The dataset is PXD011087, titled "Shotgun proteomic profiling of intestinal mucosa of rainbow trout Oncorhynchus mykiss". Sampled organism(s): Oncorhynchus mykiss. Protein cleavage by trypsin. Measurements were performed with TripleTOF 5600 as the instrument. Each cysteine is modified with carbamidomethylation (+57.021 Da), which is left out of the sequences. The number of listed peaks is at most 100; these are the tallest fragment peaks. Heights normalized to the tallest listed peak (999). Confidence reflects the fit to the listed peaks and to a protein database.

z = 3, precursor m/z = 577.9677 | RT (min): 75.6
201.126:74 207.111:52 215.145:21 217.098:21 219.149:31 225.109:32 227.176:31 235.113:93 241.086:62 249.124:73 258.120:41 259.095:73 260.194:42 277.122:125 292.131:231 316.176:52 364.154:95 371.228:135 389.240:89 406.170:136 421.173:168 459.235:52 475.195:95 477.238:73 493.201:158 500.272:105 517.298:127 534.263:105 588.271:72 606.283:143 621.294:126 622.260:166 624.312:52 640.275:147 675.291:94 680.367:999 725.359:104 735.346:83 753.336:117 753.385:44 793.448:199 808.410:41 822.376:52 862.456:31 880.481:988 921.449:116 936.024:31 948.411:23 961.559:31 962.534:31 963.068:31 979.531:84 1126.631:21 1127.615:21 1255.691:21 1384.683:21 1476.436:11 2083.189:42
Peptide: ISFEEFVSIYQELK - 99%
Modified residues: none
Error: +2.6 ppm
Share of listed intensity explained: 65%
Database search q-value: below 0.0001
Marked peaks:
m/z 201.126: b2
m/z 259.095: int. EE
m/z 260.194: y2
m/z 292.131: int. YQ
m/z 364.154: int. SFE
m/z 371.228: y3-H2O
m/z 389.240: y3
m/z 421.173: int. YQE
m/z 477.238: b4
m/z 500.272: y4-NH3
m/z 517.298: y4
m/z 588.271: b5-H2O
m/z 606.283: b5
m/z 680.367: y5
m/z 735.346: b6-H2O
m/z 753.336: b6
m/z 793.448: y6
m/z 862.456: y7-H2O
m/z 880.481: y7
m/z 921.449: b8-H2O
m/z 962.534: y8-NH3
m/z 979.531: y8
m/z 1126.631: y9
m/z 1384.683: y11